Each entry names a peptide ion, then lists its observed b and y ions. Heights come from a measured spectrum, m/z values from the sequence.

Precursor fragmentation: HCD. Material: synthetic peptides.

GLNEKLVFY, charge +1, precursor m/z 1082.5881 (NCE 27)
<peaks>
• [171.113] 12 = b(2)
• [285.156] 83 = b(3)
• [329.150] 20 = y(2)
• [414.198] 231 = b(4)
• [542.293] 192 = b(5)
• [655.377] 776 = b(6)
• [669.397] 79 = y(5)
• [754.446] 999 = b(7)
• [798.440] 26 = y(6)
• [901.514] 442 = b(8)
• [912.483] 21 = y(7)
</peaks>

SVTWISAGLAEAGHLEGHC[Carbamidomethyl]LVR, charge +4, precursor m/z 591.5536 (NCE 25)
<peaks>
• [175.119] 36 = y(1)
• [187.108] 439 = b(2)
• [371.195] 29 = y(6)++
• [459.895] 22 = y(12)+++
• [474.235] 80 = b(4)
• [483.574] 21 = y(13)+++
• [521.268] 25 = y(14)+++
• [540.275] 170 = y(15)+++
• [547.302] 24 = y(4)
• [563.955] 135 = y(16)+++
• [589.298] 111 = y(10)++
• [592.965] 522 = y(17)+++
• [624.817] 169 = y(11)++
• [630.660] 598 = y(18)+++
• [689.338] 282 = y(12)++
• [692.686] 140 = y(19)+++
• [724.857] 640 = y(13)++
• [726.369] 234 = y(20)+++
• [741.382] 26 = y(6)
• [745.388] 28 = b(7)
• [781.399] 117 = y(14)++
• [809.910] 592 = y(15)++
• [845.428] 405 = y(16)++
• [888.944] 999 = y(17)++
• [945.486] 604 = y(18)++
</peaks>

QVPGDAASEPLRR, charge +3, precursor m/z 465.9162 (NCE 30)
<peaks>
• [175.119] 53 = y(1)
• [228.134] 51 = b(2)
• [271.182] 25 = y(4)++
• [379.219] 6 = y(6)++
• [414.738] 19 = y(7)++
• [450.257] 146 = y(8)++
• [507.770] 44 = y(9)++
• [536.281] 160 = y(10)++
• [541.357] 26 = y(4)
• [568.273] 3 = b(6)
• [584.807] 999 = y(11)++
• [634.341] 9 = y(12)++
• [670.399] 4 = y(5)
• [757.432] 8 = y(6)
• [828.469] 5 = y(7)
• [899.506] 3 = y(8)
</peaks>

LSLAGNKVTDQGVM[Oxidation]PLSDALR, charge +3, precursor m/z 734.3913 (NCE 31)
<peaks>
• [175.119] 97 = y(1)
• [201.123] 313 = b(2)
• [288.203] 25 = y(2)
• [314.207] 141 = b(3)
• [359.240] 113 = y(3)
• [385.245] 48 = b(4)
• [386.222] 125 = y(7)++
• [459.739] 172 = y(8)++
• [474.267] 44 = y(4)
• [500.277] 18 = b(10)++
• [556.309] 19 = b(6)
• [561.299] 154 = y(5)
• [564.306] 20 = b(11)++
• [592.817] 107 = b(12)++
• [659.327] 37 = y(12)++
• [674.383] 76 = y(6)
• [684.404] 47 = b(7)
• [771.436] 999 = y(7)
• [783.472] 64 = b(8)
• [908.965] 61 = y(17)++
• [918.471] 296 = y(8)
• [944.483] 86 = y(18)++
• [999.547] 65 = b(10)
• [1001.025] 41 = y(19)++
• [1017.540] 40 = y(9)
• [1074.561] 46 = y(10)
• [1184.627] 68 = b(12)
• [1283.695] 49 = b(13)
• [1418.694] 29 = y(13)
</peaks>

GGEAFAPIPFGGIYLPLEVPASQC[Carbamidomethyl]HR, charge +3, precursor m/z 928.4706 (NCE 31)
<peaks>
• [115.050] 39 = b(2)
• [175.119] 143 = y(1)
• [244.093] 225 = b(3)
• [315.130] 302 = b(4)
• [428.198] 195 = y(7)++
• [462.198] 169 = b(5)
• [477.732] 41 = y(8)++
• [533.235] 311 = b(6)
• [647.322] 145 = y(11)++
• [687.299] 48 = y(5)
• [743.372] 104 = b(8)
• [785.396] 33 = y(13)++
• [855.389] 981 = y(7)
• [898.959] 50 = y(16)++
• [954.457] 169 = y(8)
• [1021.020] 715 = y(18)++
• [1083.500] 123 = y(9)
• [1126.088] 360 = y(20)++
• [1161.607] 95 = y(21)++
• [1196.584] 67 = y(10)
• [1214.620] 44 = b(13)
• [1235.141] 44 = y(22)++
• [1293.637] 999 = y(11)
• [1377.684] 43 = b(14)
• [1406.721] 112 = y(12)
• [1490.768] 41 = b(15)
• [1569.784] 151 = y(13)
• [1739.890] 35 = y(15)
</peaks>

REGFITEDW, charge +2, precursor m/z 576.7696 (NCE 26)
<peaks>
• [205.097] 834 = y(1)
• [320.124] 480 = y(2)
• [352.690] 18 = b(6)++
• [449.167] 39 = y(3)
• [474.725] 26 = b(8)++
• [490.241] 81 = b(4)
• [550.214] 62 = y(4)
• [603.325] 418 = b(5)
• [704.373] 227 = b(6)
• [833.415] 611 = b(7)
• [948.442] 999 = b(8)
</peaks>

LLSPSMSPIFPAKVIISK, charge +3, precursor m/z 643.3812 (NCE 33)
<peaks>
• [147.113] 737 = y(1)
• [227.175] 901 = b(2)
• [314.207] 316 = b(3)
• [347.229] 290 = y(3)
• [428.287] 332 = y(8)++
• [460.313] 164 = y(4)
• [606.889] 414 = y(11)++
• [629.333] 269 = b(6)
• [650.405] 280 = y(12)++
• [715.926] 228 = y(13)++
• [759.442] 712 = y(14)++
• [807.968] 671 = y(15)++
• [851.484] 511 = y(16)++
• [855.566] 999 = y(8)
• [1002.635] 316 = y(9)
• [1212.771] 699 = y(11)
</peaks>